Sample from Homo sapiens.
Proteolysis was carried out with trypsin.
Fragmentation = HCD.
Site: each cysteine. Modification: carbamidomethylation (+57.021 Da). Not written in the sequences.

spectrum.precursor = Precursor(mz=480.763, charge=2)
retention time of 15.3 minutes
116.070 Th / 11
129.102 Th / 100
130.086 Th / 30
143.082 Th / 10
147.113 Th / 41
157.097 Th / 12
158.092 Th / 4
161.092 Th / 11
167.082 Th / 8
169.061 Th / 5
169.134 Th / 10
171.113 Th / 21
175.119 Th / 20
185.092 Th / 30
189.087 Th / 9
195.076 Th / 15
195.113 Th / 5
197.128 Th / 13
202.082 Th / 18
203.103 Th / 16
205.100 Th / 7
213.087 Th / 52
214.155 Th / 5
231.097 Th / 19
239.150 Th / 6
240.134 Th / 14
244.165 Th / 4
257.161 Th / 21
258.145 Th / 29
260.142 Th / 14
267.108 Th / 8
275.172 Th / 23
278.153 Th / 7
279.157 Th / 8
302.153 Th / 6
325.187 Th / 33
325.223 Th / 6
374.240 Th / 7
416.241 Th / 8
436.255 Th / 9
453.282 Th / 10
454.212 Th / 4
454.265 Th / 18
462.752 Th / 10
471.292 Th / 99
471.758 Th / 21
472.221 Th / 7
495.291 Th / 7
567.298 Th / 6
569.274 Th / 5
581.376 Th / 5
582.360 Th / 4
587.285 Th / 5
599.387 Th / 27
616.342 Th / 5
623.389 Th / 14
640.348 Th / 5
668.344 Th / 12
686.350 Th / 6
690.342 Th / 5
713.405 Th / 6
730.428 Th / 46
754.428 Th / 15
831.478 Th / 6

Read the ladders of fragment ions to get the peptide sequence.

Precursor record: m/z 480.763 | charge 2+ | neutral mass 959.511 Da.

Beginning at water plus a proton (19.018), read the y ions from the C-terminus:
y1 147.113: +128.095 = K
y2 275.172: +128.059 = Q
y3 374.240: +99.068 = V
y4 471.292: +97.052 = P
y5 599.387: +128.095 = K
y6 730.428: +131.041 = M
y7 831.478: +101.050 = T
Mass difference, last y ion to MH+: 129.04 = a gap consistent with E

b-ion ladder, read starting at the N-terminus, from a single proton (1.007):
b2 231.097: +230.090 = a gap that could be E + T, or M + V
b? 587.285: +356.188 = a gap (residues unknown)
b? 686.350: +99.065 = V
The whole peptide (MH+ - H2O) lies 256.16 above the last b ion, matching a gap that could be K + Q

These steps get as far as [129.04]TMKPVQK, leaving the gaps open.

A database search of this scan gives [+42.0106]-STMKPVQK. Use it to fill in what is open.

129.04 = [+42.0106]-S (calculated 129.043)
Whole peptide: calculated 959.511 Da, measured 959.511.

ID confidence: near certain, 99%
What each peak is: y1-H2O 129.102, y1-NH3 130.086, y1 147.113, internal-PV-CO 169.134, internal-PV 197.128, a2 203.103, b2-H2O 213.087, b2 231.097, y2-H2O 257.161, y2-NH3 258.145, internal-MK 260.142, y2 275.172, internal-PVQ 325.187, internal-KPV 325.223, y3 374.240, y7^2+ 416.241, y4-H2O 453.282, y4-NH3 454.265, y4 471.292, p-H2O^2+ 471.758, b4-H2O 472.221, b5-H2O 569.274, y5-NH3 582.360, b5 587.285, y5 599.387, b6-H2O 668.344, b6 686.350, y6-NH3 713.405, y6 730.428, y7 831.478